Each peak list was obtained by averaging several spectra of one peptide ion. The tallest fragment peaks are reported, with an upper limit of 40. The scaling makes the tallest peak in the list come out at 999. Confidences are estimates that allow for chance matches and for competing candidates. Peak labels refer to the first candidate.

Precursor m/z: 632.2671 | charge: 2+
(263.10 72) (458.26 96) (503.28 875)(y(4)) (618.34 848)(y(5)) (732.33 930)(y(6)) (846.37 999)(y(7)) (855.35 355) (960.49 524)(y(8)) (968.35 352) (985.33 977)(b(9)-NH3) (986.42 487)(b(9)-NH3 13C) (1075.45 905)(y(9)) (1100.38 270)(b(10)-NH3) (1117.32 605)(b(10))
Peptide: GMDNNNDQLDK
Reliability: 99%
Intensity explained: 89%
Backbone bonds with an ion: 7 of 10

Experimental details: The sample originates from Plasmodium falciparum. The spectra were recorded with CID fragmentation. Fragments were measured at unit resolution, so match them within 0.5 m/z.